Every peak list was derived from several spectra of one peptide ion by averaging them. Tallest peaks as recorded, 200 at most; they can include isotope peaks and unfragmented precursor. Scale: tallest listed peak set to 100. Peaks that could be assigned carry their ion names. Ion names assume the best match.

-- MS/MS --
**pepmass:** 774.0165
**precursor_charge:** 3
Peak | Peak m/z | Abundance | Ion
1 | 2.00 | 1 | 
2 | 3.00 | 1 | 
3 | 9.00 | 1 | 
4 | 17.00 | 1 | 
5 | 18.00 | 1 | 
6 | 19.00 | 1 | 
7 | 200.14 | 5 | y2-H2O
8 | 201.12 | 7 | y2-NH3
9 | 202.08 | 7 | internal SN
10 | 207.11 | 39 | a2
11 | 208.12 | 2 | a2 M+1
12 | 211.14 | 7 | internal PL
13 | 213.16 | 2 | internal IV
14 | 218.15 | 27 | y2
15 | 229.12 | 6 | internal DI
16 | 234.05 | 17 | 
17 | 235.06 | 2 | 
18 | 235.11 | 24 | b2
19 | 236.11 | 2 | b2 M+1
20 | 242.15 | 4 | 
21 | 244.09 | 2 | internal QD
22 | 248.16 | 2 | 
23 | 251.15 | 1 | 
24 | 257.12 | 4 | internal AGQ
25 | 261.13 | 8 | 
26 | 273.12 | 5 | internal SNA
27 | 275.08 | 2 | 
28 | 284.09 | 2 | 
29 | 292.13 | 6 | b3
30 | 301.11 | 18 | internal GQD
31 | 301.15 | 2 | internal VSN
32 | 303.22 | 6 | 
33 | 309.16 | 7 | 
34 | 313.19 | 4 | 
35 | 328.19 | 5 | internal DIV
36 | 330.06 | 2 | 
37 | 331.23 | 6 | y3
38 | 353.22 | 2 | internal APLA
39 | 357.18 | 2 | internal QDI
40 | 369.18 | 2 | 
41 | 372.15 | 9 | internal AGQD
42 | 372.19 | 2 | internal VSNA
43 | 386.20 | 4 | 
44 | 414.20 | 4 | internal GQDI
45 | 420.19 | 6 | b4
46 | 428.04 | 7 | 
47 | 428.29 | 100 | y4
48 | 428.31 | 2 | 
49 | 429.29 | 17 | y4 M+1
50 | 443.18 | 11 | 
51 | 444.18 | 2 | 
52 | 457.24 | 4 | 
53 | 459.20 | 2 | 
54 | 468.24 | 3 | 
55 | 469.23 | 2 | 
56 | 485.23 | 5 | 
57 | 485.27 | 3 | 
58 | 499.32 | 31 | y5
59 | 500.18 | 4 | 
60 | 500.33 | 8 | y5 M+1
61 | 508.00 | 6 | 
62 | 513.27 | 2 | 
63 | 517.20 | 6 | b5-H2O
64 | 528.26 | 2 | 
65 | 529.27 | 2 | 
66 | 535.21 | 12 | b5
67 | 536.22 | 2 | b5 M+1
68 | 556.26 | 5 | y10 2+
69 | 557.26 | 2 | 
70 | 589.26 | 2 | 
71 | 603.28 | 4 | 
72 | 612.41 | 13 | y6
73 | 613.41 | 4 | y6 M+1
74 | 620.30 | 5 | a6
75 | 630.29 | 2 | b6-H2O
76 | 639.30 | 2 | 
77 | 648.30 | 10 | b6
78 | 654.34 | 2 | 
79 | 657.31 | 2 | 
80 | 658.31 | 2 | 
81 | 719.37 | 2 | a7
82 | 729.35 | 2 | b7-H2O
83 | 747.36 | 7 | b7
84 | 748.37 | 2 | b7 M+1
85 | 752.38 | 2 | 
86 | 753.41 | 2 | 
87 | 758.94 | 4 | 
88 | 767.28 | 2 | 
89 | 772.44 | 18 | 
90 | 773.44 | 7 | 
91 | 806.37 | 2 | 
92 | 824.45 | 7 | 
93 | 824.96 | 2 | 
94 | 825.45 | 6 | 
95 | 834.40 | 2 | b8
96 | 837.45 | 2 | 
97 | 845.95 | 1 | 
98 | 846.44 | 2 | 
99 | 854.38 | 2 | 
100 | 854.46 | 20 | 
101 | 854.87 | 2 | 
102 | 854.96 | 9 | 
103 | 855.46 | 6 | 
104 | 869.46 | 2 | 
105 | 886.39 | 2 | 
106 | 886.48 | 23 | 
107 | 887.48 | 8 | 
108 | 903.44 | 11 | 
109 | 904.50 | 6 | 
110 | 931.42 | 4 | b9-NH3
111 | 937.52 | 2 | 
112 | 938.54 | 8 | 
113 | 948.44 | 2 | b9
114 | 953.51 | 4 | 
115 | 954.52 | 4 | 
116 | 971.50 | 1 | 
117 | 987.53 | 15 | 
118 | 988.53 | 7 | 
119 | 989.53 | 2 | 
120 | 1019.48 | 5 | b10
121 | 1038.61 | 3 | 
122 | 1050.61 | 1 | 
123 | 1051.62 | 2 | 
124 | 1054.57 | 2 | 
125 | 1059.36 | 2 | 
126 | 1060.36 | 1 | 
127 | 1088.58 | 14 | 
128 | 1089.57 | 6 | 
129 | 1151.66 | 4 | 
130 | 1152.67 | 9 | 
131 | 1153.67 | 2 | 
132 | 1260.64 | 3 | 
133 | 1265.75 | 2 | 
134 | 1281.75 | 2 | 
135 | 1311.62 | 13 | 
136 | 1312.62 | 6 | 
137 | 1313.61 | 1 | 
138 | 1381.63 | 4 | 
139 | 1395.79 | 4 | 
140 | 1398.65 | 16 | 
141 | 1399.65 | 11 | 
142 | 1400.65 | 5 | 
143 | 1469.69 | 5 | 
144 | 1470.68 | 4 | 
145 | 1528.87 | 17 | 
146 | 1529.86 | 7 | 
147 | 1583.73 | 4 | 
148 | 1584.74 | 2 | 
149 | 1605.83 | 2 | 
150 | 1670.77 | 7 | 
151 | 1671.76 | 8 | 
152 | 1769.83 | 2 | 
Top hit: YAGQDIVSNASCTT[+79.9663]NCLAPLAK
Confidence in the match: 0.60
Alternatives: YAGQDIVSNASCT[+79.9663]TNCLAPLAK - 0.30; YAGQDIVSNAS[+79.9663]CTTNCLAPLAK - 0.05
Too few site-determining ions to place the modification firmly.
Species: Escherichia coli

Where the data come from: Source species: Escherichia coli. Dissociation method: HCD.